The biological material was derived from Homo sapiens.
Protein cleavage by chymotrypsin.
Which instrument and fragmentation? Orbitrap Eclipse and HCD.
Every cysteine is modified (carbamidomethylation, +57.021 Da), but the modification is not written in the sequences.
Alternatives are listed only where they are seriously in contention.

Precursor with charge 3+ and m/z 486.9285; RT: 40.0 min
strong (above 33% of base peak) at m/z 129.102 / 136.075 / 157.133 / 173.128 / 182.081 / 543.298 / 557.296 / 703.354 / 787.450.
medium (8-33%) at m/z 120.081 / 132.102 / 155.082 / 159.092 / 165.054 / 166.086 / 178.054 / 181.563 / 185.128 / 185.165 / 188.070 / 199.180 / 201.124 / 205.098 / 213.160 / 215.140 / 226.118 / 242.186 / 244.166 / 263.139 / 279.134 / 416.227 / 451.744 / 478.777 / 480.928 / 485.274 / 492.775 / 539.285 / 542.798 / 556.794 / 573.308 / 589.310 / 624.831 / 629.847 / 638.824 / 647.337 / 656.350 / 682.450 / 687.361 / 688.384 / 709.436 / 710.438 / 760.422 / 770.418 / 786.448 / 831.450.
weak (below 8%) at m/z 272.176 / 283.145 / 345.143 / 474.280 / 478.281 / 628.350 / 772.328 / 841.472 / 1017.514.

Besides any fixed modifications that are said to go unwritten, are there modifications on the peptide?
No.

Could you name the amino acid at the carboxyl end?
Tryptophan, W.

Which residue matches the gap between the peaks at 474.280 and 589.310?
Gap: 115.030 | Match: aspartate (D) | Residue mass: 115.027

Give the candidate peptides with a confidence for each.
1) EALKDAKNDRLW	almost certain

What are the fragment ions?
159.092 (Imm-W); 205.098 (y1+); 416.227 (y6++); 451.744 (y7++); 474.280 (y3+); 480.928 (p-H2O+++); 539.285 (b5-H2O+); 557.296 (b5+); 573.308 (y9++); 589.310 (y4+); 629.847 (y10++); 703.354 (y5+); 831.450 (y6+); 1017.514 (y8+)

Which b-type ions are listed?
b5.

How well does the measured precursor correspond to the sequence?
The error is +0.7 ppm, given a calculated m/z of 486.9282.

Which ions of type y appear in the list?
y1, y3, y4, y5, y6, y7, y8, y9 and y10.

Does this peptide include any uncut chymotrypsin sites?
The sequence shows 2: after L3 and L11.